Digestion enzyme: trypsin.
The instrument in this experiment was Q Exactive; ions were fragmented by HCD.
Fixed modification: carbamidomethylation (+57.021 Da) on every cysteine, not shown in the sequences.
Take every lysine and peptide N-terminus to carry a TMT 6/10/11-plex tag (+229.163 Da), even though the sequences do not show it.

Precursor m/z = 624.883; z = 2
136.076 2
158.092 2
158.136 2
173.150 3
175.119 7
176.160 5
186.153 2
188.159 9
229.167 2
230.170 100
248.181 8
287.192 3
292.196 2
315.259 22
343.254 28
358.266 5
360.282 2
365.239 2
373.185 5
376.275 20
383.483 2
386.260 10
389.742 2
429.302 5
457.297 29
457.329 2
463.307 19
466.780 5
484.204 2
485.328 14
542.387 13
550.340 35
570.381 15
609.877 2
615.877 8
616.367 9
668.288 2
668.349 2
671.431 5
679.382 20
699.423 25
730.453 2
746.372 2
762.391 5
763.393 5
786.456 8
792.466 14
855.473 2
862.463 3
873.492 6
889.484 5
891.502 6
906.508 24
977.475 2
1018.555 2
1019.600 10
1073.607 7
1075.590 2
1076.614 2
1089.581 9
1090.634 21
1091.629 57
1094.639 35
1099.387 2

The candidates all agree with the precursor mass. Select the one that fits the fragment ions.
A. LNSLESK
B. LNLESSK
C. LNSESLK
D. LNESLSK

Candidate B: LNLESSK. How many b and y ions match? 8 for A, 12 for B, 6 for C and 8 for D.

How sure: 99%
Identified fragments: 230.170 is cleaved tag, 315.259 is a(1), 343.254 is b(1), 358.266 is y(1)-H2O, 376.275 is y(1), 429.302 is a(2), 457.297 is b(2), 463.307 is y(2), 542.387 is a(3), 550.340 is y(3), 570.381 is b(3), 615.877 is p-H2O++, 616.367 is p-NH3++, 671.431 is a(4), 679.382 is y(4), 699.423 is b(4), 786.456 is b(5), 792.466 is y(5), 855.473 is b(6)-H2O, 873.492 is b(6), 889.484 is y(6)-NH3, 906.508 is y(6)